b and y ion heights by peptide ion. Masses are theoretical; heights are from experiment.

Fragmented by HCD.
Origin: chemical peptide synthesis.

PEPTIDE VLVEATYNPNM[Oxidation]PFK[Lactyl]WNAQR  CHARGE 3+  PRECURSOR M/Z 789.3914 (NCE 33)
1118.57 (100)[y8]  175.12 (87)[y1]  213.16 (75)[b2]  374.21 (61)[y3]  674.34 (42)[y5]  488.26 (21)[y4]  874.45 (16)[y6]  312.23 (16)[b3]  559.79 (12)[y8²⁺]  1265.61 (11)[y9]
1021.52 (11)[y7]  1096.53 (9)[b18²⁺]

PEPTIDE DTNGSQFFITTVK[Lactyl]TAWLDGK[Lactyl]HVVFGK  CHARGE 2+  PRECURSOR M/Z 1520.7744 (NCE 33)
686.40 (100)[y6]  943.54 (99)[y8]  204.13 (95)[y2]  750.31 (74)[b7]  351.20 (66)[y3]  450.27 (66)[y4]  1428.76 (65)[y12]  1058.56 (61)[y9]  147.11 (55)[y1]  1357.73 (54)[y11]
1171.65 (54)[y10]  1729.93 (50)[y14]  1529.81 (45)[y13]  217.08 (44)[b2]  388.15 (42)[b4]  765.41 (41)[y13²⁺]

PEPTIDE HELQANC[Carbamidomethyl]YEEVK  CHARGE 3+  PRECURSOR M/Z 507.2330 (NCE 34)
508.25 (100)[b4]  267.11 (80)[b2]  504.27 (80)[y4]  380.19 (66)[b3]  667.33 (65)[y5]  246.18 (60)[y2]  579.29 (57)[b5]  147.11 (50)[y1]  827.36 (45)[y6]  693.33 (28)[b6]
254.63 (24)[b4²⁺]  375.22 (23)[y3]  427.18 (19)[b7²⁺]  941.40 (16)[y7]  290.15 (8)[b5²⁺]  853.36 (7)[b7]  347.17 (7)[b6²⁺]  414.18 (5)[y6²⁺]  1012.44 (5)[y8]  1274.51 (2)[b10]
334.17 (2)[y5²⁺]  1145.47 (1)[b9]  1016.43 (1)[b8]

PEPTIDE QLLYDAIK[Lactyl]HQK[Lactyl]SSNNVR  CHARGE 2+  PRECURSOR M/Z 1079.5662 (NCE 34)
1341.69 (100)[y10]  1141.57 (96)[y9]  1004.51 (59)[y8]  876.45 (35)[y7]  242.15 (33)[b2]  175.12 (32)[y1]  676.34 (31)[y6]  1525.81 (30)[y12]  1640.84 (22)[y13]  355.23 (22)[b3]
1454.77 (21)[y11]  958.99 (21)[y15²⁺]  671.35 (20)[y10²⁺]  727.89 (16)[y11²⁺]  1803.90 (15)[y14]  763.41 (13)[y12²⁺]  817.45 (12)[b7]  589.31 (11)[y5]

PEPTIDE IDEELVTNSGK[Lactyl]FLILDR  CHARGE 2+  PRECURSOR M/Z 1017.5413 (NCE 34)
1335.73 (100)[y11]  487.20 (44)[b4]  175.12 (40)[y1]  1434.80 (38)[y12]  1234.68 (32)[y10]  403.23 (26)[y3]  1120.64 (25)[y9]  1033.60 (24)[y8]  229.12 (17)[b2]  358.16 (14)[b3]
1547.88 (14)[y13]  776.47 (13)[y6]  516.31 (12)[y4]  629.40 (9)[y5]  290.15 (8)[y2]  600.29 (6)[b5]  976.58 (5)[y7]  1676.92 (4)[y14]  800.40 (3)[b7]

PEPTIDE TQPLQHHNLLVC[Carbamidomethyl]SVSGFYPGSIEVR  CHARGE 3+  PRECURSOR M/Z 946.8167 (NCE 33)
757.42 (100)[y7]  1211.61 (98)[y11]  1124.57 (53)[y10]  230.11 (40)[b2]  920.48 (40)[y8]  535.28 (37)[b9²⁺]  591.82 (31)[b10²⁺]  1067.54 (22)[y19²⁺]  1067.55 (22)[y9]  641.36 (19)[b11²⁺]
1557.74 (19)[y14]  1397.71 (18)[y13]  274.19 (17)[y2]  1182.64 (16)[b10]  1310.67 (15)[y12]  1281.71 (15)[b11]  1069.55 (14)[b9]  660.37 (14)[y6]  175.12 (12)[y1]  379.21 (10)[y7²⁺]
478.74 (10)[b8²⁺]  1305.17 (8)[y23²⁺]  721.37 (8)[b12²⁺]  956.47 (7)[b8]  1656.81 (6)[y15]  764.89 (6)[b13²⁺]  842.43 (5)[b7]  460.75 (5)[y8²⁺]  886.45 (4)[b16²⁺]  403.23 (4)[y3]
603.35 (4)[y5]  202.12 (4)[y3²⁺]  814.42 (4)[b14²⁺]  705.37 (3)[b6]  516.31 (3)[y4]  1769.89 (3)[y16]  959.98 (3)[b17²⁺]  857.94 (2)[b15²⁺]  327.17 (2)[b3]  1771.89 (2)[b16]
699.36 (2)[y13²⁺]  1441.74 (2)[b12]  421.72 (1)[b7²⁺]  568.31 (1)[b5]  1997.02 (1)[y18]  1627.84 (1)[b14]  440.25 (1)[b4]  1136.07 (1)[y20²⁺]  1528.77 (1)[b13]

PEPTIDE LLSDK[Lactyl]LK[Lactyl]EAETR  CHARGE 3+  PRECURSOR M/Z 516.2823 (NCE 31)
717.38 (100)[y11²⁺]  605.29 (27)[y5]  276.17 (25)[y2]  175.12 (16)[y1]  314.21 (10)[b3]  805.41 (10)[y6]  742.43 (10)[b6]  476.25 (9)[y4]  227.18 (7)[b2]  629.35 (6)[b5]
459.75 (5)[y7²⁺]  918.49 (3)[y7]  315.18 (2)[b5²⁺]  405.21 (2)[y3]  942.55 (1)[b7]  429.23 (1)[b4]  238.63 (1)[y4²⁺]

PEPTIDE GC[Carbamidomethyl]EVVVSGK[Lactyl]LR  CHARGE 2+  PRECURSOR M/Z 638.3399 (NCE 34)
830.51 (100)[y7]  731.44 (91)[y6]  632.37 (61)[y5]  929.58 (35)[y8]  1058.62 (26)[y9]  545.34 (24)[y4]  175.12 (11)[y1]  446.17 (6)[b4]  347.10 (5)[b3]  288.20 (4)[y2]
488.32 (2)[y3]  545.24 (1)[b5]

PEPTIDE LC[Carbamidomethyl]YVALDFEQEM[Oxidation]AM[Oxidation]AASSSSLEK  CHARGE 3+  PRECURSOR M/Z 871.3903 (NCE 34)
808.40 (100)[y8]  737.37 (83)[y7]  879.44 (66)[y9]  650.34 (35)[y6]  476.27 (34)[y4]  276.16 (31)[y2]  147.11 (30)[y1]  389.24 (25)[y3]  563.30 (23)[y5]  1239.57 (19)[b10]
1368.61 (7)[b11]  1250.04 (5)[y22²⁺]  536.25 (4)[b4]

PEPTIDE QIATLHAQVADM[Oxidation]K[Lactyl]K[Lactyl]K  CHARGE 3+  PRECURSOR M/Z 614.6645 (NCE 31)
147.11 (100)[y1]  880.44 (68)[y6]  800.92 (65)[y13²⁺]  347.23 (53)[y2]  658.34 (43)[y10²⁺]  809.41 (37)[y5]  313.19 (34)[b3]  242.15 (31)[b2]  694.38 (29)[y4]  979.51 (24)[y7]
440.73 (21)[y6²⁺]  547.34 (20)[y3]  1178.61 (19)[y9]  735.41 (19)[b7]  765.40 (19)[y12²⁺]  1107.57 (18)[y8]  748.38 (10)[b13²⁺]  857.46 (10)[y14²⁺]  714.88 (8)[y11²⁺]  432.24 (7)[b8²⁺]
414.23 (5)[b4]  554.29 (3)[y8²⁺]  274.18 (2)[y3²⁺]  648.32 (2)[b12²⁺]  347.69 (2)[y4²⁺]  1315.67 (2)[y10]  863.47 (1)[b8]  589.81 (1)[y9²⁺]  332.69 (1)[b6²⁺]  1295.64 (1)[b12]
1495.76 (1)[b13]

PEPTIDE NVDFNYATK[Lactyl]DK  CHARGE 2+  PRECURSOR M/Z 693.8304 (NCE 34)
1173.54 (100)[y9]  563.30 (56)[y4]  634.34 (51)[y5]  214.12 (49)[b2]  911.45 (43)[y7]  462.26 (41)[y3]  797.40 (36)[y6]  329.15 (35)[b3]  147.11 (31)[y1]  1058.52 (30)[y8]
262.14 (14)[y2]

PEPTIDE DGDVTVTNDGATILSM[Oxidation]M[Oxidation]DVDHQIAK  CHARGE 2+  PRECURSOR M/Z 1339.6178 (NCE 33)
288.08 (100)[b3]  596.35 (84)[y5]  488.20 (62)[b5]  711.38 (32)[y6]  387.15 (32)[b4]  1306.58 (28)[y11]  810.45 (26)[y7]  1419.66 (24)[y12]  688.31 (18)[b7]  218.15 (17)[y2]
459.29 (17)[y4]  1633.79 (16)[y14]  925.47 (13)[y8]  587.27 (13)[b6]  173.06 (13)[b2]  147.11 (11)[y1]  331.23 (11)[y3]